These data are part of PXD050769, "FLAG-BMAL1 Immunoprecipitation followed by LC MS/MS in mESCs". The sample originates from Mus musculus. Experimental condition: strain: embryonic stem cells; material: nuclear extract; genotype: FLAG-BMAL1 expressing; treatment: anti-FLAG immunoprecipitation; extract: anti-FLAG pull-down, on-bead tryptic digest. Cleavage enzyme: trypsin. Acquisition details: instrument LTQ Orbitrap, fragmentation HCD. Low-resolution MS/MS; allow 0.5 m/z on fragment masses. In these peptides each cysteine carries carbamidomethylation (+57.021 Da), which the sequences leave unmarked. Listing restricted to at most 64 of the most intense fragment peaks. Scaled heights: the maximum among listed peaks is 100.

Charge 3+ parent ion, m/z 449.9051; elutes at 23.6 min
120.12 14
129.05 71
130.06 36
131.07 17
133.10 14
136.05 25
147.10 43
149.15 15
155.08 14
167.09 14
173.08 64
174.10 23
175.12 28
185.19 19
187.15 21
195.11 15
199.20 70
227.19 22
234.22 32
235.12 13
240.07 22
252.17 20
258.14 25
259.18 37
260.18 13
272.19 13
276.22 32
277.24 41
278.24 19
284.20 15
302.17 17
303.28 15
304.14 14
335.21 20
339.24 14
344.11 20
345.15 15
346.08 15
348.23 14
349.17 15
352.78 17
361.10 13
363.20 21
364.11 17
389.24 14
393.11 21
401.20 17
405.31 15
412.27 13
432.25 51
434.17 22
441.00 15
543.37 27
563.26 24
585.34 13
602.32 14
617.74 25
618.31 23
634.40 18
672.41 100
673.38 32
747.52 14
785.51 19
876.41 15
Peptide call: LTEKELAEAESK
Conf.: high, 99%
Mods: none | Molecular formula: C57H98N14O23 | Calculated monoisotopic mass: 1346.6929 Da | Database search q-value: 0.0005 | Order taken from the database: T2-E3, E5-L6
Annotated peaks:
120.12 14 ?
129.05 71 y(1)-H2O
130.06 36 ?
131.07 17 ?
133.10 14 ?
136.05 25 ?
147.10 43 y(1)
149.15 15 ?
155.08 14 ?
167.09 14 ?
173.08 64 ?
174.10 23 ?
175.12 28 ?
185.19 19 ?
187.15 21 a(2)
195.11 15 ?
199.20 70 ?
227.19 22 ?
234.22 32 y(2)
235.12 13 ?
240.07 22 ?
252.17 20 ?
258.14 25 ?
259.18 37 ?
260.18 13 ?
272.19 13 ?
276.22 32 ?
277.24 41 ?
278.24 19 ?
284.20 15 ?
302.17 17 ?
303.28 15 ?
304.14 14 ?
335.21 20 ?
339.24 14 ?
344.11 20 b(3)
345.15 15 ?
346.08 15 ?
348.23 14 ?
349.17 15 ?
352.78 17 ?
361.10 13 ?
363.20 21 y(3)
364.11 17 ?
389.24 14 ?
393.11 21 ?
401.20 17 ?
405.31 15 ?
412.27 13 ?
432.25 51 ?
434.17 22 y(4)
441.00 15 ?
543.37 27 ?
563.26 24 y(5)
585.34 13 ?
602.32 14 ?
617.74 25 y(11)²⁺
618.31 23 ?
634.40 18 y(6)
672.41 100 ?
673.38 32 ?
747.52 14 ?
785.51 19 b(7)
876.41 15 y(8)